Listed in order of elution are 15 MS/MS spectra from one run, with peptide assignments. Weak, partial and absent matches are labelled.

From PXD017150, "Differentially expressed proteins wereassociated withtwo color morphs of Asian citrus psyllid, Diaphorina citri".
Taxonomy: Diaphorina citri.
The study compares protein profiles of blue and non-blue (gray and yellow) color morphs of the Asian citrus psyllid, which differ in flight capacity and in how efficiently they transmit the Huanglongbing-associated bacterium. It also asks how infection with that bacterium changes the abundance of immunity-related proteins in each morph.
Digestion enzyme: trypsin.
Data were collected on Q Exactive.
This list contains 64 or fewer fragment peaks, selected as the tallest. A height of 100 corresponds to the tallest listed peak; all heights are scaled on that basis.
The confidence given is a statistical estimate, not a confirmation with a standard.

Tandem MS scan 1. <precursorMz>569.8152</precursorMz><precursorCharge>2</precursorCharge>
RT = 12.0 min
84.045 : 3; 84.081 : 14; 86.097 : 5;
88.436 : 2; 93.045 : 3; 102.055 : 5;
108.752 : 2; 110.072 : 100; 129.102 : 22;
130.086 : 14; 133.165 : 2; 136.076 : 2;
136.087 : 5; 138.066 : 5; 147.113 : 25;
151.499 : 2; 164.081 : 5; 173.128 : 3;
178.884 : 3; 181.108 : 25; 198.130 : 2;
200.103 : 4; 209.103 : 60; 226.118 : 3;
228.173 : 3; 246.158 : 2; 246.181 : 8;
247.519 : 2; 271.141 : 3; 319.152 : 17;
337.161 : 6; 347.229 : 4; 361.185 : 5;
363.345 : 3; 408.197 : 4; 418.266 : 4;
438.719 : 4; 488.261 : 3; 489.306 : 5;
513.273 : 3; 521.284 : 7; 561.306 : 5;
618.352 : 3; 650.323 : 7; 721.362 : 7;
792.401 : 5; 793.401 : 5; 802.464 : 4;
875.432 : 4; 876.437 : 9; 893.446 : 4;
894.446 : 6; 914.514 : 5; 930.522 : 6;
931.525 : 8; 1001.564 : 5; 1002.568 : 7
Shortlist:
* HAESQVNILK	45%
* FKTRSGDTVK	20%
Measured neutral mass: 1137.616 Da
Labelled peaks (best match): 110.072: imm. H, 209.103: b2, 147.113: y1, 181.108: a2, 129.102: y1-H2O, 84.081: imm. K-NH3, 130.086: y1-NH3, 930.522: y8, 561.306: precursor-NH3++, 86.097: imm. L/I, 1001.564: y9, 102.055: imm. E, 84.045: imm. E-H2O

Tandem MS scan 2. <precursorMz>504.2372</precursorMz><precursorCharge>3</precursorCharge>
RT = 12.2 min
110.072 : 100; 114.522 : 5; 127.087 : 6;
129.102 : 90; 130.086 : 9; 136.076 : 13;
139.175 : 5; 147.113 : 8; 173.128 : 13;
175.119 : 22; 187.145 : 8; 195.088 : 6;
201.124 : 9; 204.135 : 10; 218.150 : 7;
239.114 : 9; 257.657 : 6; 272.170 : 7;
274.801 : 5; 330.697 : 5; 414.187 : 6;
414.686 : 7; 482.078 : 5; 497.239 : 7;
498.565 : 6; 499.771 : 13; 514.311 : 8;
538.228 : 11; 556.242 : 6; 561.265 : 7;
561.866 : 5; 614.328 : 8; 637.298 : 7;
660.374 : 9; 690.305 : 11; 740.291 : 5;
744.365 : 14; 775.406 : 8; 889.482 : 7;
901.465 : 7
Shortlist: unidentified
Measured neutral mass: 1509.690 Da

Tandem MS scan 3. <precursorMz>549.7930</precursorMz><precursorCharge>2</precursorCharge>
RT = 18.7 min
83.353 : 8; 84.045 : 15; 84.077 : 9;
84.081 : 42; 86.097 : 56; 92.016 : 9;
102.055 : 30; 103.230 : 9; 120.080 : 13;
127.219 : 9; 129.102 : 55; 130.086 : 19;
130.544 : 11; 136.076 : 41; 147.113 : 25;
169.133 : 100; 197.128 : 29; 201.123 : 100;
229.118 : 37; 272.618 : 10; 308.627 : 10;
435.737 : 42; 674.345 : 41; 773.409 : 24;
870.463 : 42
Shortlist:
* VEPVNDANLK	90%
Mass error: -0.2 ppm | Measured neutral mass: 1097.571 Da
Labelled peaks: 169.133: int(PV-CO), 201.123: a2, 86.097: imm. L/I, 129.102: y1-H2O, 435.737: y8++, 84.081: imm. K-NH3, 870.463: y8, 674.345: y6, 229.118: b2, 102.055: imm. E, 197.128: int(PV), 147.113: y1, 773.409: y7, 130.086: y1-NH3, 84.045: imm. E-H2O

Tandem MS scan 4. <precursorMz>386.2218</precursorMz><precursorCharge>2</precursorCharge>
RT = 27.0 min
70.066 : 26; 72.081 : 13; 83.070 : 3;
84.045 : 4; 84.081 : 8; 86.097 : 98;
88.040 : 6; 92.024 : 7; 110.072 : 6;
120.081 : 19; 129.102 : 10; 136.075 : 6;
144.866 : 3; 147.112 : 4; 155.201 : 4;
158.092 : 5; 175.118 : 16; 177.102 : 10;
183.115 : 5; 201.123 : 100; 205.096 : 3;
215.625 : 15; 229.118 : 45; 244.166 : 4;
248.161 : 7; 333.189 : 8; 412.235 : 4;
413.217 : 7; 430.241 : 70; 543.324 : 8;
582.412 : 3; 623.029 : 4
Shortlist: no confident match
Measured neutral mass: 770.429 Da

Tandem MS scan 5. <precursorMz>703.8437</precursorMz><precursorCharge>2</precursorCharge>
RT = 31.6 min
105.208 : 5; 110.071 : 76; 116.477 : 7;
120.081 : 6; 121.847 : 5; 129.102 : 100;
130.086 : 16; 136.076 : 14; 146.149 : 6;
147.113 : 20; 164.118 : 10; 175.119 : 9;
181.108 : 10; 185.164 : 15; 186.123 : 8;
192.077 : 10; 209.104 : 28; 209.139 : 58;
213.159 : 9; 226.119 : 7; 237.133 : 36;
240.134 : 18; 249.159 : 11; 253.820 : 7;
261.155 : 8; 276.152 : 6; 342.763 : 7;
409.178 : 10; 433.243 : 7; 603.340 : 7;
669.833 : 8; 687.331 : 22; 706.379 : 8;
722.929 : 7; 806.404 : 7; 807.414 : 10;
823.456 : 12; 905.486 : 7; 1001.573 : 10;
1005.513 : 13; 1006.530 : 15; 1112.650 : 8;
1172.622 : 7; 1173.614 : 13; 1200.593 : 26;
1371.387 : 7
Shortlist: none found
Measured neutral mass: 1405.673 Da

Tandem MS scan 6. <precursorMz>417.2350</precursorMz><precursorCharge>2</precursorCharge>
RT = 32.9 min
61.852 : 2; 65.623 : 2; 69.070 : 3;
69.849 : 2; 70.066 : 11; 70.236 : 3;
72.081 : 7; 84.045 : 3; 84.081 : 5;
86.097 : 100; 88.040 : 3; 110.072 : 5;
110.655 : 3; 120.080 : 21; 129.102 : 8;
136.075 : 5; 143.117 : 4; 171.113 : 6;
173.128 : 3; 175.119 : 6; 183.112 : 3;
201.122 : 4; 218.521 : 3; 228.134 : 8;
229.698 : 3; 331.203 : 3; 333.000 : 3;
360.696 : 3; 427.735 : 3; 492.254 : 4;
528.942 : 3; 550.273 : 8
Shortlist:
* IGINGFGR	40%
Measured neutral mass: 832.455 Da
Labelled peaks: 86.097: imm. L/I, 120.080: imm. F, 550.273: y5, 228.134: int(IN), 175.119: y1, 171.113: b2, 143.117: a2, 360.696: y7++

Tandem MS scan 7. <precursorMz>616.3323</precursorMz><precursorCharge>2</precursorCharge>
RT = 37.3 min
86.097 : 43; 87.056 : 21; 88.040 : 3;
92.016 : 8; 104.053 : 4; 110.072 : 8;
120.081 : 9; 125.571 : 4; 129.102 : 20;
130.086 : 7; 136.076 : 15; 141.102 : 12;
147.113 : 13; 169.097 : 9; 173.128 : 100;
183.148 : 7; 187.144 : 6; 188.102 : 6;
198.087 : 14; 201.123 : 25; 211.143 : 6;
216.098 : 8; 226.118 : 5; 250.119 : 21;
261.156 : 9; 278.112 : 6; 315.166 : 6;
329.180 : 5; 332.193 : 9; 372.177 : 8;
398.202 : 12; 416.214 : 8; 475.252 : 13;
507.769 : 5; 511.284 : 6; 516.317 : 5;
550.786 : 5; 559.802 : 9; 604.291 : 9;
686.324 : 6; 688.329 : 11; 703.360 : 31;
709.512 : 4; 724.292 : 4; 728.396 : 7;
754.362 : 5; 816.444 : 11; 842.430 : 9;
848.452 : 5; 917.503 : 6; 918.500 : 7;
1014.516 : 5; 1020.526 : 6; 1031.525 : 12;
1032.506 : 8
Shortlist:
* SLNNETILEAK	55%
Measured neutral mass: 1230.650 Da
Labelled peaks: 173.128: a2, 86.097: imm. L/I, 201.123: b2, 87.056: imm. N, 129.102: y1-H2O, 147.113: y1, 1031.525: y9, 130.086: y1-NH3, 917.503: y8, 315.166: b3, 1014.516: b9, 329.180: y3-H2O, 754.362: b7-H2O

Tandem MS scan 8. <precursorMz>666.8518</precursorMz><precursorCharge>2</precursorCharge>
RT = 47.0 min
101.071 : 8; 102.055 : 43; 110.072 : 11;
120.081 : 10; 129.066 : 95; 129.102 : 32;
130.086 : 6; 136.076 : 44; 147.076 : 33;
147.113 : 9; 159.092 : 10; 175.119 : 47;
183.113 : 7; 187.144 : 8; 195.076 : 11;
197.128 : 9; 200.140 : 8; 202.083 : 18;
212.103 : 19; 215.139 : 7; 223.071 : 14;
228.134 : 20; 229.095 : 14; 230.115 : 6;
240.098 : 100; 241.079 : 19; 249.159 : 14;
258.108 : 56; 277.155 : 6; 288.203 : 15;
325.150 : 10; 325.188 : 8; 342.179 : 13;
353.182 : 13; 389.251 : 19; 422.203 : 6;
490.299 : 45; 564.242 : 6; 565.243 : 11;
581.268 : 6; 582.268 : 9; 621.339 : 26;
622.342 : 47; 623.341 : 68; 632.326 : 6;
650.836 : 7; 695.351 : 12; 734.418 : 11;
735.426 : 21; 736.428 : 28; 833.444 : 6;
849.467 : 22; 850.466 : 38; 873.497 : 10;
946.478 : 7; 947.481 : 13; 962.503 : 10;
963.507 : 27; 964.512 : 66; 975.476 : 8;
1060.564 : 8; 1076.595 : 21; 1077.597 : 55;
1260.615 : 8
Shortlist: unknown
Measured neutral mass: 1331.689 Da

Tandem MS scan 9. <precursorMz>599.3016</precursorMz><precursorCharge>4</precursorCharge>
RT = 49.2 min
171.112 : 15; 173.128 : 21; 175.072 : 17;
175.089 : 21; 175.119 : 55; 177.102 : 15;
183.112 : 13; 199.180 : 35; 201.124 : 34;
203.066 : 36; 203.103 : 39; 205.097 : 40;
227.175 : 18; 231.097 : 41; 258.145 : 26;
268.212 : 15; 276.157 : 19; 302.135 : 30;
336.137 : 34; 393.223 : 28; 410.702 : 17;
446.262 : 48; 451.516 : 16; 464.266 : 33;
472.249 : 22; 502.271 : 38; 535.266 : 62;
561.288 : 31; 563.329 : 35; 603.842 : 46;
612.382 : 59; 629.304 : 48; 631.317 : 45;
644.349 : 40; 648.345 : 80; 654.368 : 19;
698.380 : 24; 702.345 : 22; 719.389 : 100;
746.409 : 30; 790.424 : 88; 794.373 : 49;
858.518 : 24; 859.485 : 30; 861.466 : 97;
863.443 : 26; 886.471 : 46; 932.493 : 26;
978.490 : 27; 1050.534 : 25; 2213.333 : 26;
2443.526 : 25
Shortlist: none found
Measured neutral mass: 2393.177 Da

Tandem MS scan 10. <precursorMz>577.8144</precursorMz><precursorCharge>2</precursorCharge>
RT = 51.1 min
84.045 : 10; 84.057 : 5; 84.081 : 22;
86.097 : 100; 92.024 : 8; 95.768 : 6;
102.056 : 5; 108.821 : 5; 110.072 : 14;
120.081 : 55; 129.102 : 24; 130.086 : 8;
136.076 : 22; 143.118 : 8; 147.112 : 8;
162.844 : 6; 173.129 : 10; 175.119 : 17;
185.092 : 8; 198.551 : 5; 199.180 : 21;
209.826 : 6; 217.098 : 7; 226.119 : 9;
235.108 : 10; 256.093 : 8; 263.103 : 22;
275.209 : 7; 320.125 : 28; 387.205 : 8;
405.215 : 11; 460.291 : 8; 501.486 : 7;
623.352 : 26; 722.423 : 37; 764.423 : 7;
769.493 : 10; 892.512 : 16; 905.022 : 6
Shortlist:
* FDKDINFKK	65%
Measured neutral mass: 1153.614 Da
Labelled peaks: 86.097: imm. L/I, 120.081: imm. F, 129.102: y1-H2O, 263.103: b2, 84.081: imm. K-NH3, 892.512: y7, 235.108: a2, 147.112: y1, 130.086: y1-NH3, 275.209: y2, 764.423: y6

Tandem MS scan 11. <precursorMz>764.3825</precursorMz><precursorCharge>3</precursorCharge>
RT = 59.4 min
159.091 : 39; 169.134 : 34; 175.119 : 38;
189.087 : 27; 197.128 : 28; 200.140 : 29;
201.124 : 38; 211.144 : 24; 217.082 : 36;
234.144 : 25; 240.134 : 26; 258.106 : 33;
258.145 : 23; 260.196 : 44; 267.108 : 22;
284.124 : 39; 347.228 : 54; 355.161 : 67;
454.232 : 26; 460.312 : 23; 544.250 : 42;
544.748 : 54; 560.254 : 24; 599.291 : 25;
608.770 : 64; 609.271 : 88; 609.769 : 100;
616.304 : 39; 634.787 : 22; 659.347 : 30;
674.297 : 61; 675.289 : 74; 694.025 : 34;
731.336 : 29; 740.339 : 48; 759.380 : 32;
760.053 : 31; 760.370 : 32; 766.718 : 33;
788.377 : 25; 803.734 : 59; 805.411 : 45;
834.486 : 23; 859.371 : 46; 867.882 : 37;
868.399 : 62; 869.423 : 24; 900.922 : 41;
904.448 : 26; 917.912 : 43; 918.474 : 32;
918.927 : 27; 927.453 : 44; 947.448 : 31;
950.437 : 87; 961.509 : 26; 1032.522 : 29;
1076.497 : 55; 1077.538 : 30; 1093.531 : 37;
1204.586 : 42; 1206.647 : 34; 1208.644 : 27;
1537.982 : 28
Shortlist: no reliable match
Measured neutral mass: 2290.126 Da

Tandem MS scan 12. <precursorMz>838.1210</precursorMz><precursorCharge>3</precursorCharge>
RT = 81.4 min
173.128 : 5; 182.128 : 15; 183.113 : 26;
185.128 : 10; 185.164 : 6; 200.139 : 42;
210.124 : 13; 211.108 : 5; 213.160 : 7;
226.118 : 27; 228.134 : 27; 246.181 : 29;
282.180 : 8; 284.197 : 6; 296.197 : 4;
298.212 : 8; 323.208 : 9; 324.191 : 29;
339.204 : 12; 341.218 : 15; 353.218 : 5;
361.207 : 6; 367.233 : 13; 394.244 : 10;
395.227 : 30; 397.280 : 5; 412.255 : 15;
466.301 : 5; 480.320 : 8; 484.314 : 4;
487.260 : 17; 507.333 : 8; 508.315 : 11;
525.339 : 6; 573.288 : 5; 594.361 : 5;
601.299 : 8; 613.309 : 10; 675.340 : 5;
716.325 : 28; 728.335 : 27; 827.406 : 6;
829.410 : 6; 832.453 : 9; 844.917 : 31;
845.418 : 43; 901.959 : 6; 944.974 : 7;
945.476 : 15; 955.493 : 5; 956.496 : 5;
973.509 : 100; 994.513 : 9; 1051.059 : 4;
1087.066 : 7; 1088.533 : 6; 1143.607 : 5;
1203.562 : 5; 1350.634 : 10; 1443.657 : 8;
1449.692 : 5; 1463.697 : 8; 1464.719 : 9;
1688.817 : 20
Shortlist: unidentified
Measured neutral mass: 2511.341 Da

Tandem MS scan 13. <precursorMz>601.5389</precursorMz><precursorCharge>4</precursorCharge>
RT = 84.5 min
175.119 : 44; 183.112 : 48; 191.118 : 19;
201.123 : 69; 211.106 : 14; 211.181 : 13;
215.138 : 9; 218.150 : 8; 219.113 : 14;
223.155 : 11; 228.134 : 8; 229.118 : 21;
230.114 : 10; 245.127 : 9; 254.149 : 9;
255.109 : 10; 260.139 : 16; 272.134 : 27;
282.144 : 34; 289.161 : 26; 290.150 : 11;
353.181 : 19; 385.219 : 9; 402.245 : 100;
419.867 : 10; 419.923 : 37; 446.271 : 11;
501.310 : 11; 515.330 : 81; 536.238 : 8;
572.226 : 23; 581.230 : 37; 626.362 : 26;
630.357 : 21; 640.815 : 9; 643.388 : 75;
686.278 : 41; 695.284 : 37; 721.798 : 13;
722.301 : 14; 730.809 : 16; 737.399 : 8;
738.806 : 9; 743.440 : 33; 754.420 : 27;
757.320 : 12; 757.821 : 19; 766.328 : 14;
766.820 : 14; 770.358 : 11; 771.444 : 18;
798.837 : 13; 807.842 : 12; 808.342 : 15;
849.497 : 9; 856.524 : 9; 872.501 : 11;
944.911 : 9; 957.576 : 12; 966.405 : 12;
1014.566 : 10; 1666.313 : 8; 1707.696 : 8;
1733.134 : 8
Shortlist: no peptide assigned
Measured neutral mass: 2402.126 Da

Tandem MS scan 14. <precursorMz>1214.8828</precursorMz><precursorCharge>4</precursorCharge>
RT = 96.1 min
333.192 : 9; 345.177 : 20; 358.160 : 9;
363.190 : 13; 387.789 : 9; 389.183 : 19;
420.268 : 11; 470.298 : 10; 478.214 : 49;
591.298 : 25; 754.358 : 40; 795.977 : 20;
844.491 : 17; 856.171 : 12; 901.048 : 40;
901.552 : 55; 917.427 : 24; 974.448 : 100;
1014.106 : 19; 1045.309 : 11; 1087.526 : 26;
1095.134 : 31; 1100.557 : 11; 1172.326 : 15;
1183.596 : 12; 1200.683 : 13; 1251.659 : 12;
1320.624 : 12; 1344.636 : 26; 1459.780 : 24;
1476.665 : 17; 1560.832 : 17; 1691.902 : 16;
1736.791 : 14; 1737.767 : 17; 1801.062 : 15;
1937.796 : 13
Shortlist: no peptide assigned
Measured neutral mass: 4855.502 Da

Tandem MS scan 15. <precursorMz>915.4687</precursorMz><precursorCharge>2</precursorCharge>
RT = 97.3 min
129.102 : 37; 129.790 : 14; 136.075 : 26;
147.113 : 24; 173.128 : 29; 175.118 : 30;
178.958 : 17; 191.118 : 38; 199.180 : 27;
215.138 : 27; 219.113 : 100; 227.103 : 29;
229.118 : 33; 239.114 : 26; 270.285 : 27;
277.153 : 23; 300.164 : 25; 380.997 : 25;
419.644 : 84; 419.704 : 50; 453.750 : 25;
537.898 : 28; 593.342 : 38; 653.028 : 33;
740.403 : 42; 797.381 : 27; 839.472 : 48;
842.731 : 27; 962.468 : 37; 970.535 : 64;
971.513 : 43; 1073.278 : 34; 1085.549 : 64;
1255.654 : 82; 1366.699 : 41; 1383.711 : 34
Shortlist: unidentified
Measured neutral mass: 1828.923 Da